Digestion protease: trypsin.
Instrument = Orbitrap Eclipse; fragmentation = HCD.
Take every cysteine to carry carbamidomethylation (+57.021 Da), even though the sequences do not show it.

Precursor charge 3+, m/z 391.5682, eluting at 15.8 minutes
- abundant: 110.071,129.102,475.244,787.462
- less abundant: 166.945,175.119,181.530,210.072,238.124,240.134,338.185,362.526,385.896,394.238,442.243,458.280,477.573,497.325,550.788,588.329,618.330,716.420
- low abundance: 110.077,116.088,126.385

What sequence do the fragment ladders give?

Charge 3+ and m/z 391.5682 put the neutral mass of the precursor at 1171.683 Da.

y ladder, starting at 19.018 for water plus a proton, read from the C-terminus:
y1 175.119: +156.101 = R
y2 338.185: +163.066 = Y
y3 475.244: +137.059 = H
y4 588.329: +113.085 = L/I
y5 716.420: +128.091 = K
y6 787.462: +71.042 = A
Difference between MH+ and the last y ion: 385.23 = a stretch that the mass alone does not identify

These singly charged ions give only part of the sequence: [385.23 Da]AKLHYR. Each L may be isoleucine.

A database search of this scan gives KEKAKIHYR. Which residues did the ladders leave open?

385.23: KEK, 385.233 by calculation
Total: 1171.683 Da calculated, 1171.683 Da from the precursor.

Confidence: 0.99
Annotated peaks: y1 +R at 175.119 | y2 +Y at 338.185 | y3 +H at 475.244 | y3^2 at 238.124 | y4 +I at 588.329 | y5 +K at 716.420 | y6 +A at 787.462 | y6^2 at 394.238 | y7^2 +K at 458.280 | b2-18 at 240.134 | prec-17^3 at 385.896 | immonium H at 110.071